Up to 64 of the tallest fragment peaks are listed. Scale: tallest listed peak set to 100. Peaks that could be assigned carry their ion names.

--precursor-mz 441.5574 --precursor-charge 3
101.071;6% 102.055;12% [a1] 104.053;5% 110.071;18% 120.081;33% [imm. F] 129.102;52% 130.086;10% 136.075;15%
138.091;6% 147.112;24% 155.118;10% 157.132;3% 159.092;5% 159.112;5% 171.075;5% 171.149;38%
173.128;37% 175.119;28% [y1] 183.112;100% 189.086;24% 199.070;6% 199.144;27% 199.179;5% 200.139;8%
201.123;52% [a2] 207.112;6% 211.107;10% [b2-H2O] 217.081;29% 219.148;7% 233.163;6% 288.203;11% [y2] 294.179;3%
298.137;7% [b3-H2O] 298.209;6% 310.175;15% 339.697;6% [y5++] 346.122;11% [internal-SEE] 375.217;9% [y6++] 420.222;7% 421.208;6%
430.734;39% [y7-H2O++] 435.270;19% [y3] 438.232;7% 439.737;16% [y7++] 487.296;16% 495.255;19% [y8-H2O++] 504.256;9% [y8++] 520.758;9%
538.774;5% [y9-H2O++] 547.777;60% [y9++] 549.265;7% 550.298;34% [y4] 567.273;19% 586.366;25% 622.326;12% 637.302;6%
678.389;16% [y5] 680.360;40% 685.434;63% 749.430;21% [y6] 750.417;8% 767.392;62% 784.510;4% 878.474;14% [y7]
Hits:
1. EVSEEAKDFIR [secure]
Mods: none | Matched intensity: 36% | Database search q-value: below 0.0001 | Observed mass: 1321.650 Da | Stretches of unproven order: E1-V2
Likely interfering peptide: LSLEQYK/2 at m/z 440.74, with y1 (147.112) | y2 (310.175) | y3 (438.232) | y4 (567.273) | y5 (680.360) | y6 (767.392)

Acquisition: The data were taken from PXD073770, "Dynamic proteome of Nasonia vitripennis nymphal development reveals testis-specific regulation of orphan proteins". The sample was prepared from Nasonia vitripennis. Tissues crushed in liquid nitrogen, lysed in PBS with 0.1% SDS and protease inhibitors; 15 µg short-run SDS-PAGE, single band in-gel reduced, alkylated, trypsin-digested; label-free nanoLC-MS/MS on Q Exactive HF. Cleavage enzyme: trypsin. The spectra were recorded on Q Exactive HF.